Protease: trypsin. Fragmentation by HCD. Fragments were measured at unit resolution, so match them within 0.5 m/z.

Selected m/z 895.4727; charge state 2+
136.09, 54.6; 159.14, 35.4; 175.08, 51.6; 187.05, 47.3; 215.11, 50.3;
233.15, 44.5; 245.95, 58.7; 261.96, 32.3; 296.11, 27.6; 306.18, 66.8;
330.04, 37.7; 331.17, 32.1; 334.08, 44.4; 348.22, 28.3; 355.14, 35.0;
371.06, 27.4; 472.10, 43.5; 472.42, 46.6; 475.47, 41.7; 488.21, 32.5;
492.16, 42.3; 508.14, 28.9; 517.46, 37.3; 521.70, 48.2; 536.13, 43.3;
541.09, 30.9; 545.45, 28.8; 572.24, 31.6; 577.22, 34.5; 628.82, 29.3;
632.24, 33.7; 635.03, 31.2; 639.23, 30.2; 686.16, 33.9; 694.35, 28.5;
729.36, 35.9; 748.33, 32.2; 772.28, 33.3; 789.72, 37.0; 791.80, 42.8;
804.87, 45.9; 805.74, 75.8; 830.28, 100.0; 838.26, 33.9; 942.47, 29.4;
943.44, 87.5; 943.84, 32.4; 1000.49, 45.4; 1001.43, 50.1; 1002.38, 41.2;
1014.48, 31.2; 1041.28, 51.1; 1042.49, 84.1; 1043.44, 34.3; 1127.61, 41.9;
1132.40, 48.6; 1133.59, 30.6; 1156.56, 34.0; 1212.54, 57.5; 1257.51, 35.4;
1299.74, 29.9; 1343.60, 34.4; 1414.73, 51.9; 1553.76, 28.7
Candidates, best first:
* (+43.01)-MLDVRGDIVLTSVDTL (0.80)
What each peak is:
- b7+, 830.28
- b8+, 943.44
- b9+, 1042.49
- b1+, 175.08
- y11+, 1132.40
- y2+, 233.15
- b12+, 1343.60
- b9+ M+1, 1043.44
- y7+, 748.33
- y11+ M+1, 1133.59
- y9-H2O+, 942.47
- b11++, 628.82
- y13++, 694.35
- y3+, 348.22